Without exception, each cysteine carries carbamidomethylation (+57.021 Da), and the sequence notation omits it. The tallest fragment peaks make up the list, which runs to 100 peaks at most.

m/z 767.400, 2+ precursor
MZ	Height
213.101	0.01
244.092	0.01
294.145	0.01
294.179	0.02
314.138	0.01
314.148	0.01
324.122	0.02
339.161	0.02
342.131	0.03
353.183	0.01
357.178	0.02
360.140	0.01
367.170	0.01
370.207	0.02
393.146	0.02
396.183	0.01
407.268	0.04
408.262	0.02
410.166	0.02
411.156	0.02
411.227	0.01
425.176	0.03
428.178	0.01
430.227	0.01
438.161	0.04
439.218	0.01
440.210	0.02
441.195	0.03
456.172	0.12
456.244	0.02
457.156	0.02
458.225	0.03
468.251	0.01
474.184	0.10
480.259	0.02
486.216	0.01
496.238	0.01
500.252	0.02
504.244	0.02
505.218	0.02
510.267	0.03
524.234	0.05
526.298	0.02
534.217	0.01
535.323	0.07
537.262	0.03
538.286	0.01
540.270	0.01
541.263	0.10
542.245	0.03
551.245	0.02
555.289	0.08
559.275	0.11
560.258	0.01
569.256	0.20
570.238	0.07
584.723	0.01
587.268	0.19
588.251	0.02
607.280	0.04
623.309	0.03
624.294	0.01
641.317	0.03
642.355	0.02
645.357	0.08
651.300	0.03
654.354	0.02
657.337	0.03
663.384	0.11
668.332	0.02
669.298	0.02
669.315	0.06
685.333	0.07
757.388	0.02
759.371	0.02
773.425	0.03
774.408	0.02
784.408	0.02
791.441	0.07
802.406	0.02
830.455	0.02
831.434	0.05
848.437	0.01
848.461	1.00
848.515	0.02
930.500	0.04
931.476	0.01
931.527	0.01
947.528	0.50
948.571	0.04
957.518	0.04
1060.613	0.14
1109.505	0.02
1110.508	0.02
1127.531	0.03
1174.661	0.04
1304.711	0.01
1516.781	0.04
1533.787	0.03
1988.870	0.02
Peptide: ETENLVGQQQLFK, very strong
PTMs: none
Monoisotopic mass: 1532.7835 Da
Backbone bonds with an ion: 9 of 12
Precursor neutral mass: 1532.785 Da
Fragment matches:
* 294.179 = y2
* 407.268 = y3
* 535.323 = y4
* 663.384 = y5
* 791.441 = y6
* 848.461 = y7
* 947.528 = y8
* 1060.613 = y9
* 1174.661 = y10
* 360.140 = b3
* 474.184 = b4
* 587.268 = b5
* 1127.531 = b10
* 774.408 = y6-NH3
* 831.434 = y7-NH3
* 930.500 = y8-NH3
* 342.131 = b3-H2O
* 456.172 = b4-H2O
* 457.156 = b4-NH3
* 569.256 = b5-H2O
* 570.238 = b5-NH3
* 668.332 = b6-H2O
* 669.315 = b6-NH3
* 1110.508 = b10-NH3
* 559.275 = a5
* 1533.787 = precursor
* 244.092 = int. EN
* 314.148 = int. GQQ
* 357.178 = int. ENL
* 370.207 = int. QQL
* 456.244 = int. ENLV
* 458.225 = int. TENL

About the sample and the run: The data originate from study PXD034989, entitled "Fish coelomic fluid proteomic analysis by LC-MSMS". The proteins underwent trypsin digestion. Note that the instrument was timsTOF Pro.